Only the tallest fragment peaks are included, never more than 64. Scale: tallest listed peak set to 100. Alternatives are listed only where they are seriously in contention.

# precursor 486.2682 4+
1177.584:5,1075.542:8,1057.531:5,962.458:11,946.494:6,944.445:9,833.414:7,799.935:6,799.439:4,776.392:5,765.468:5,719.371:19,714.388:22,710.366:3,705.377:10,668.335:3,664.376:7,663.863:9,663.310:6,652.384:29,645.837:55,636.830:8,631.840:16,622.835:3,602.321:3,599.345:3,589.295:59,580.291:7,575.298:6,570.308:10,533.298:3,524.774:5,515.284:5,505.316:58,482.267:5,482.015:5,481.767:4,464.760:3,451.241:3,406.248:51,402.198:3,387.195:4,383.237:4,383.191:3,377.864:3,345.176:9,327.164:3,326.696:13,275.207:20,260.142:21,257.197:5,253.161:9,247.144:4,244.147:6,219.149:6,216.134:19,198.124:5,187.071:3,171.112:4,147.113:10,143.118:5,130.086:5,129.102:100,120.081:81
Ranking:
- SKEGLTERFELFVMKK	0.99
Mods: none; Calculated mass: 1941.0394 Da; Precursor error: +2.2 ppm; Explained intensity: 86%; Protein match: Lysine--tRNA ligase (KARS1, Q15046); Species: Homo sapiens; Measured neutral mass: 1941.044 Da
Fragment assignments: 120.081 (F immonium); 129.102 (y1-H2O); 130.086 (y1-NH3); 143.118 (GL-CO internal); 147.113 (y1); 171.112 (GL internal); 187.071 (EG internal); 198.124 (b2-H2O); 216.134 (b2); 219.149 (FV-CO internal); 247.144 (FV internal); 253.161 (y4^2); 257.197 (y2-H2O); 260.142 (MK internal); 275.207 (y2); 326.696 (y5^2); 327.164 (b3-H2O); 345.176 (b3); 383.237 (y6^2); 387.195 (TER internal); 402.198 (b4); 406.248 (y3); 451.241 (b8^2); 481.767 (precursor-H2O^4); 482.015 (precursor-NH3^4); 482.267 (precursor-NH3^4 isotope); 505.316 (y4); 515.284 (b5); 524.774 (b9^2); 533.298 (y13^3); 580.291 (b10-H2O^2); 589.295 (b10^2); 599.345 (y9^2); 636.830 (b11-H2O^2); 645.837 (b11^2); 652.384 (y5); 663.863 (y10^2); 705.377 (y11-H2O^2); 710.366 (b12-H2O^2); 714.388 (y11^2); 719.371 (b12^2); 765.468 (y6); 799.439 (y13^2); 799.935 (y13^2 isotope); 1177.584 (b10)

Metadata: The sample under study is from Homo sapiens. Digestion enzyme: trypsin. The fragments were produced by HCD.